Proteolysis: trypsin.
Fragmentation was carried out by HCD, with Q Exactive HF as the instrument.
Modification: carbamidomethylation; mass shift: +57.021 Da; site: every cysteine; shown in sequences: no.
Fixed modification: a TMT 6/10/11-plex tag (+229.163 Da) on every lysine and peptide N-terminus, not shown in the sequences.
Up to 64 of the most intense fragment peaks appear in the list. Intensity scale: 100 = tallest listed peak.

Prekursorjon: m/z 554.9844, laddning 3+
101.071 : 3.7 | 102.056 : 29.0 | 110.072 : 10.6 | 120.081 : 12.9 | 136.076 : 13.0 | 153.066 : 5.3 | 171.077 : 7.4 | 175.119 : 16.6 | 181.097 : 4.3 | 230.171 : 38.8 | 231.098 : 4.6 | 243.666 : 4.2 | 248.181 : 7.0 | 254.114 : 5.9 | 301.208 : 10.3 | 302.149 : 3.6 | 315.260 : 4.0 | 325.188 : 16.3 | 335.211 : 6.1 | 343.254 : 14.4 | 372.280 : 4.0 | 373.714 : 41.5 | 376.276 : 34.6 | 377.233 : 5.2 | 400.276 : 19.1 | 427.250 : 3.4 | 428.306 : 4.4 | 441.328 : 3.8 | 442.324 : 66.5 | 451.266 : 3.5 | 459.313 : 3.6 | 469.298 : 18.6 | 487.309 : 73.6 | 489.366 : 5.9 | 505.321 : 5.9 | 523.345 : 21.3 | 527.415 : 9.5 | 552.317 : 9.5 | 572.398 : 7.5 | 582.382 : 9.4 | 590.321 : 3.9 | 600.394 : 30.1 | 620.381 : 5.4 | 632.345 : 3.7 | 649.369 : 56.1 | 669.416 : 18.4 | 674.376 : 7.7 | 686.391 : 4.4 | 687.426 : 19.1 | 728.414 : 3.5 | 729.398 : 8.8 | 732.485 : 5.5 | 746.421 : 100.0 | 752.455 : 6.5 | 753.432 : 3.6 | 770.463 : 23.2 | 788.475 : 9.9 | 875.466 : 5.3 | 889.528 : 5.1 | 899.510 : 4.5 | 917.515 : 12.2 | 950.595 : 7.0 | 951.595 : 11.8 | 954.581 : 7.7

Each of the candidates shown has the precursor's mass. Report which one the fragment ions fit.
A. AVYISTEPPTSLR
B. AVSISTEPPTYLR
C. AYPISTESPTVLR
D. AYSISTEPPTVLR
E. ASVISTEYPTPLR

Option B: AVSISTEPPTYLR.

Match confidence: very high
Peak annotations: 102.056 Imm-E, 136.076 Imm-Y, 175.119 y1, 230.171 cleaved tag, 231.098 internal TE, 301.208 b1, 325.188 y5++, 372.280 a2, 373.714 y6++, 400.276 b2, 451.266 y3, 459.313 a3, 469.298 b3-H2O, 487.309 b3, 552.317 y4, 572.398 a4, 582.382 b4-H2O, 600.394 b4, 649.369 y5, 669.416 b5-H2O, 687.426 b5, 728.414 y6-H2O, 729.398 y6-NH3, 746.421 y6, 770.463 b6-H2O, 788.475 b6, 875.466 y7, 899.510 b7-H2O, 917.515 b7